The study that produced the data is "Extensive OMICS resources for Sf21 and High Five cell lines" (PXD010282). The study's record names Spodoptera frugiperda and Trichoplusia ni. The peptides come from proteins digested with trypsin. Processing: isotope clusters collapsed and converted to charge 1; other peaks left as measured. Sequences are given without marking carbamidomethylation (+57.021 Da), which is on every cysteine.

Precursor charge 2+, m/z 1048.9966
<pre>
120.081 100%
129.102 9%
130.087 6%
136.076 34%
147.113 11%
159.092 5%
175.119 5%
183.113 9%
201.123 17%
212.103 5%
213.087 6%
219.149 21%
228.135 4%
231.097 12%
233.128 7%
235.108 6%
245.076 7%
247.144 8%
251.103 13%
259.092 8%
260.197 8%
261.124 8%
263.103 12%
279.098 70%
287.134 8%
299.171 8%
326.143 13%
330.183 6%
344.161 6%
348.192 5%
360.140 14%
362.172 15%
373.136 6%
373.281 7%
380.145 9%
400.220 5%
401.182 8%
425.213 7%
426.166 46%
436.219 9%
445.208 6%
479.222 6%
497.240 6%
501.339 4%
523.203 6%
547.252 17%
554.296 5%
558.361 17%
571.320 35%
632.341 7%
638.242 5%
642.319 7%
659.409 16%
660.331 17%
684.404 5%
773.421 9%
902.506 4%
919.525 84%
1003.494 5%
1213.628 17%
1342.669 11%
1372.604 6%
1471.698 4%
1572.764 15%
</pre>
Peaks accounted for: 147.113 [y1], 260.197 [y2], 373.281 [y3], 501.339 [y4], 558.361 [y5], 659.409 [y6], 919.525 [y8], 1213.628 [y10], 1342.669 [y11], 1572.764 [y13], 279.098 [b2], 426.166 [b3], 129.102 [y1-H2O], 130.087 [y1-NH3], 902.506 [y8-NH3], 251.103 [a2], 183.113 [int. VT-H2O], 201.123 [int. VT], 213.087 [int. TE-H2O], 219.149 [int. FV-CO], 231.097 [int. TE], 233.128 [int. PY-CO], 235.108 [int. DF-CO], 247.144 [int. FV], 259.092 [int. EE], 261.124 [int. PY], 263.103 [int. DF], 287.134 [int. TGQ], 299.171 [int. GQL], 330.183 [int. FVT-H2O], 348.192 [int. FVT], 360.140 [int. TEE], 362.172 [int. DFV], 400.220 [int. TGQL], 523.203 [int. TEEY], 547.252 [int. PYTGQ], 660.331 [int. PYTGQL], 120.081 [imm F], 136.076 [imm Y]
Shortlist: {"YDFVTEEYMPYTGQLLK": "99%"}
PTMs: none
Elemental formula: C98H141N19O30S
Precursor mass error: -1.2 ppm
Share of listed intensity explained: 78%
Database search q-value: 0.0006
Observed mass: 2095.979 Da